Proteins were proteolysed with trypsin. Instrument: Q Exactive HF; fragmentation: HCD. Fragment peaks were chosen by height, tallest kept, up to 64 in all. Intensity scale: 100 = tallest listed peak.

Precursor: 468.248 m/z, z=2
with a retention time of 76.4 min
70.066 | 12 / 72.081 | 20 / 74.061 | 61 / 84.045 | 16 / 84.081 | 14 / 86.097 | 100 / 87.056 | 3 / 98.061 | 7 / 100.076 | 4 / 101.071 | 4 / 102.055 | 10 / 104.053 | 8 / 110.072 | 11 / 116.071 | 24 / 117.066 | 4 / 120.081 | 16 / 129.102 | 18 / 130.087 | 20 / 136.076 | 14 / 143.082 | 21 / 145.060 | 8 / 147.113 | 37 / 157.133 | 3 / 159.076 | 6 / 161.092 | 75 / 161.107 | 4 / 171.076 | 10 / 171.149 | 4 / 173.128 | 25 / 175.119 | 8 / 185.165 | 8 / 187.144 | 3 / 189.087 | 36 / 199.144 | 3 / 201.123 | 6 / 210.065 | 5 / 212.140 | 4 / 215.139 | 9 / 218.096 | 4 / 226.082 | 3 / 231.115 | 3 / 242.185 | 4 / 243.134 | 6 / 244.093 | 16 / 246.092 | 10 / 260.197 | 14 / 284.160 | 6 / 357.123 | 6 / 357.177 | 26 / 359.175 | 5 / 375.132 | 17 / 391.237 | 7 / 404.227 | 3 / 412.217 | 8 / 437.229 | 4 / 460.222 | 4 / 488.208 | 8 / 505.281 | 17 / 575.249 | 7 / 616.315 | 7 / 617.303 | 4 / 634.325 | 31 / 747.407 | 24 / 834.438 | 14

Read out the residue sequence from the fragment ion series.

Precursor neutral mass is 934.481 Da (m/z 468.248, charge state 2+).

The y series is read from the C-terminus and starts from water plus a proton (19.018):
y1 147.113: +128.095 = K
y2 260.197: +113.084 = L/I
y3 391.237: +131.040 = M
y4 505.281: +114.044 = N
y5 634.325: +129.044 = E
y6 747.407: +113.082 = L/I
y7 834.438: +87.031 = S
End of the y ladder to MH+: 101.05 = T

The matched sequence, TSLENMIK, has a theoretical mass of 934.479 Da. The ladders do not distinguish L from I.

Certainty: 99%
Ion assignments: 147.113 (y1), 260.197 (y2), 391.237 (y3), 505.281 (y4), 634.325 (y5), 747.407 (y6), 834.438 (y7), 189.087 (b2), 129.102 (y1-H2O), 130.087 (y1-NH3), 242.185 (y2-H2O), 616.315 (y5-H2O), 171.076 (b2-H2O), 284.160 (b3-H2O), 74.061 (a1), 161.092 (a2), 173.128 (internal SL-CO), 201.123 (internal SL), 215.139 (internal LE-CO), 218.096 (internal NM-CO), 226.082 (internal EN-H2O), 243.134 (internal LE), 244.093 (internal EN), 246.092 (internal NM), 357.123 (internal ENM-H2O), 357.177 (internal LEN), 359.175 (internal NMI), 375.132 (internal ENM), 84.045 (E-H2O immonium), 84.081 (K-NH3 immonium), 86.097 (L/I immonium), 87.056 (N immonium), 102.055 (E immonium), 104.053 (M immonium)